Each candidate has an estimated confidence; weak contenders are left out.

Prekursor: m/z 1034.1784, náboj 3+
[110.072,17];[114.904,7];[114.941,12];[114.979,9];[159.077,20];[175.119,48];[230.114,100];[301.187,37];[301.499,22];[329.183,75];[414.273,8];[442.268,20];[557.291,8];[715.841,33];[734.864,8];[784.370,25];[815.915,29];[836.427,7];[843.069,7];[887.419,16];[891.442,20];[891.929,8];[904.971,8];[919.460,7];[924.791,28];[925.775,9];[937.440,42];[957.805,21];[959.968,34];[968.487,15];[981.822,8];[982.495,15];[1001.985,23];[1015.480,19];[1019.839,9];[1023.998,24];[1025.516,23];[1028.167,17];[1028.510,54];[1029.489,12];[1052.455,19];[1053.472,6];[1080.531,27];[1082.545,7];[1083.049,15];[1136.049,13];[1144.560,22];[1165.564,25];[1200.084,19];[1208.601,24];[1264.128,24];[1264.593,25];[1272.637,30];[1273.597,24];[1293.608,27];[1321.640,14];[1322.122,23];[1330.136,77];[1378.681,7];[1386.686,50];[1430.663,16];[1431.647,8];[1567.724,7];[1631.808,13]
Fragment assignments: 175.119 y1 +R; 937.440 y8; 1052.455 y9 +D; 1165.564 y10 +L; 1293.608 y11 +Q; 1430.663 y12 +H; 715.841 y12²⁺; 1567.724 y13 +H; 784.370 y13²⁺; 891.442 y15²⁺ +TL; 959.968 y16²⁺ +H; 1023.998 y17²⁺ +Q; 1080.531 y18²⁺ +I; 1144.560 y19²⁺ +Q; 1208.601 y20²⁺ +Q; 1272.637 y21²⁺ +Q; 1330.136 y22²⁺ +D; 1386.686 y23²⁺ +I; 159.077 b2 +TG; 230.114 b3 +A; 329.183 b4 +V; 442.268 b5 +I; 557.291 b6 +D; 968.487 b17²⁺; 1082.545 b19²⁺ +LD; 1015.480 y17-NH3²⁺; 1136.049 y19-NH3²⁺; 1200.084 y20-NH3²⁺; 1264.128 y21-NH3²⁺; 1321.640 y22-NH3²⁺; 301.187 a4; 414.273 a5; 1028.167 prec-H2O³⁺; 1028.510 prec-NH3³⁺; 110.072 imm. H; 1083.049 b19²⁺ 13C
Top candidate: TGAVIDQQQIQHTLHHQLDSTVSC(cam)LDR (99%)
PTMs: carbamidomethylation on C24
Formula: C129H210N42O45S
Theoretical neutral mass: 3099.5156 Da
Mass error: -0.7 ppm
Share of listed intensity explained: 72%
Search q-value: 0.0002
Observed mass: 3099.513 Da
Order taken from the database: T1-G2, T13-L14, S20-D26

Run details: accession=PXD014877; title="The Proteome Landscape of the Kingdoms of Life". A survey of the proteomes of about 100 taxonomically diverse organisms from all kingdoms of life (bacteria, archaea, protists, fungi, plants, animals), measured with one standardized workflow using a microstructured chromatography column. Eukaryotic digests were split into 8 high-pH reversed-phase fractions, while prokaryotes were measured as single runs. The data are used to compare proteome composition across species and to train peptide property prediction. The sample: organism: Gallus gallus; fraction: high-pH fraction 7. The digestion used trypsin. The spectra come from Q Exactive, and fragmentation was by HCD.